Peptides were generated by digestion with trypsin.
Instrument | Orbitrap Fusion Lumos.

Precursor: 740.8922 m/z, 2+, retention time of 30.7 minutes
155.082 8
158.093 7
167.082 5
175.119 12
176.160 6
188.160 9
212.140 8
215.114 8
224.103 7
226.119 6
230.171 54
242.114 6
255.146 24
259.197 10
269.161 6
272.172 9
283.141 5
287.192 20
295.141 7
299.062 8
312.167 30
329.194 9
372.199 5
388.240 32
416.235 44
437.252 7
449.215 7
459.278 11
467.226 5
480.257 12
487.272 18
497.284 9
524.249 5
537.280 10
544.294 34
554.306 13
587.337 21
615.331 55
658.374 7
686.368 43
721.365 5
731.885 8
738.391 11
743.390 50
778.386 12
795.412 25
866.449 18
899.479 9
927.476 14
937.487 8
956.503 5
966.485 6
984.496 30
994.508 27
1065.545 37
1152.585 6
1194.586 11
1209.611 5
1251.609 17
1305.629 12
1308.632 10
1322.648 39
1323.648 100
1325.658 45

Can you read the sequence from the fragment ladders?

Taking the precursor at m/z 740.8922 with its charge of 2+, we get a neutral mass of 1479.770 Da.

Series: y; read from: C-terminus; start: water plus a proton (19.018):
y1 175.119: +156.101 = R
y2 272.172: +97.053 = P
y3 329.194: +57.022 = G
y5 497.284: +168.090 = maybe A + P; order not shown
y6 554.306: +57.022 = G
y8 738.391: +184.085 = maybe P + S; order not shown
y9 795.412: +57.021 = G
y10 866.449: +71.037 = A
y11 937.487: +71.038 = A
y12 994.508: +57.021 = G
y13 1065.545: +71.037 = A
y14 1194.586: +129.041 = E
Remainder from the last y ion to MH+: 286.19 = G with the terminal +229.16

The b series goes from the N-terminus, and its starting value is a proton (1.007):
b1 287.192: +286.185 = G with the terminal +229.16
b2 416.235: +129.043 = E
b3 487.272: +71.037 = A
b4 544.294: +57.022 = G
b5 615.331: +71.037 = A
b6 686.368: +71.037 = A
b7 743.390: +57.022 = G
b9 927.476: +184.086 = maybe P + S; order not shown
b10 984.496: +57.020 = G
b12 1152.585: +168.089 = maybe A + P; order not shown
b13 1209.611: +57.026 = G
What is left from the last b ion to MH+ less water: 253.16 = maybe P + R; order not shown

Reading, N- to C-terminus: (tmt)-GEAGAAG<184.086>G<168.089>GPR (unresolved stretches are given as masses).

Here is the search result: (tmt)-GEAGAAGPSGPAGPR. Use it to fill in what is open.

184.086: PS, 184.085 by calculation
168.089: PA, 168.090 by calculation
Its calculated mass is 1479.763 Da, and the precursor gives 1479.770.

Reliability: 0.99
Peaks accounted for: 155.08 internal GP | 158.09 y1-NH3 | 175.12 y1 | 224.10 internal GPS-H2O | 226.12 internal AGP | 230.17 cleaved tag | 242.11 internal GPS | 255.15 y2-NH3 | 259.20 a1 | 272.17 y2 | 283.14 internal GPAG | 287.19 b1 | 312.17 y3-NH3 | 329.19 y3 | 388.24 a2 | 416.24 b2 | 459.28 a3 | 467.23 internal PSGPAG | 480.26 y5-NH3 | 487.27 b3 | 497.28 y5 | 537.28 y6-NH3 | 544.29 b4 | 554.31 y6 | 587.34 a5 | 615.33 b5 | 658.37 a6 | 686.37 b6 | 721.37 y8-NH3 | 731.89 p-H2O^2 | 738.39 y8 | 743.39 b7 | 778.39 y9-NH3 | 795.41 y9 | 866.45 y10 | 899.48 a9 | 927.48 b9 | 937.49 y11 | 956.50 a10 | 966.49 b10-H2O | 984.50 b10 | 994.51 y12 | 1065.55 y13 | 1152.59 b12 | 1194.59 y14 | 1209.61 b13